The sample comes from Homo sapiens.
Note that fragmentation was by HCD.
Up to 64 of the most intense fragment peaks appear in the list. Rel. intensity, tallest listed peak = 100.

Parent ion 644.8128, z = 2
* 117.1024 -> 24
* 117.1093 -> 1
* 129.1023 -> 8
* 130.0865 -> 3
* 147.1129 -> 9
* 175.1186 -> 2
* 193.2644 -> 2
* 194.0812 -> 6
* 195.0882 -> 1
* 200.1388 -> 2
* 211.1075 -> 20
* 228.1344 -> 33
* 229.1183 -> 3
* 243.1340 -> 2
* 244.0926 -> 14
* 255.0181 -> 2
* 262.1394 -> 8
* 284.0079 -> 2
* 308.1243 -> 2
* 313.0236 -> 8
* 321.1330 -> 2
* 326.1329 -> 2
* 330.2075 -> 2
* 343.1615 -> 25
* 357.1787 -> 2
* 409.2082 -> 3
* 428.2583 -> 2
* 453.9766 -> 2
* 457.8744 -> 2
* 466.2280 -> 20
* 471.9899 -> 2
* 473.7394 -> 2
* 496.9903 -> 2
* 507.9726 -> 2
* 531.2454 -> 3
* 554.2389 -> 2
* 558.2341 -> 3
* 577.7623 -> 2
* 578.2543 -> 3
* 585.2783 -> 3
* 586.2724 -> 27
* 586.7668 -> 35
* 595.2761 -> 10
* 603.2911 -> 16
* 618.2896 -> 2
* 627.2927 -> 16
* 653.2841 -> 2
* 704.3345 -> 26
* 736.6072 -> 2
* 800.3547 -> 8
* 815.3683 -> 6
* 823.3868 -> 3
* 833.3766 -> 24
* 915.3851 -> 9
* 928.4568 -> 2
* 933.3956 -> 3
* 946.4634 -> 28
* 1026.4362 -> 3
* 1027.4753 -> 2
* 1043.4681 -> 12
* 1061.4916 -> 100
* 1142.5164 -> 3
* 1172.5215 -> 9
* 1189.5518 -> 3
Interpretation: VQDLETHGFDK (secure, 99%)
Modifications: none
Formula: C56H85N15O20
Monoisotopic mass: 1287.6095 Da
Intensity explained: 80%
Bond coverage: 10 of 10
Order taken from the database: none
What each peak is:
| m/z | ion |
|---|---|
| 147.1129 | y1 |
| 262.1394 | y2 |
| 409.2082 | y3 |
| 466.2280 | y4 |
| 603.2911 | y5 |
| 704.3345 | y6 |
| 833.3766 | y7 |
| 946.4634 | y8 |
| 473.7394 | y8 2+ |
| 1061.4916 | y9 |
| 531.2454 | y9 2+ |
| 1189.5518 | y10 |
| 595.2761 | y10 2+ |
| 228.1344 | b2 |
| 343.1615 | b3 |
| 585.2783 | b5 |
| 823.3868 | b7 |
| 1027.4753 | b9 |
| 1142.5164 | b10 |
| 129.1023 | y1-H2O |
| 130.0865 | y1-NH3 |
| 586.2724 | y5-NH3 |
| 815.3683 | y7-H2O |
| 928.4568 | y8-H2O |
| 1043.4681 | y9-H2O |
| 1172.5215 | y10-NH3 |
| 586.7668 | y10-NH3 2+ |
| 211.1075 | b2-NH3 |
| 326.1329 | b3-NH3 |
| 200.1388 | a2 |
| 195.0882 | internal HG |
| 229.1183 | internal DL |
| 243.1340 | internal LE |
| 244.0926 | internal QD |
| 357.1787 | internal QDL |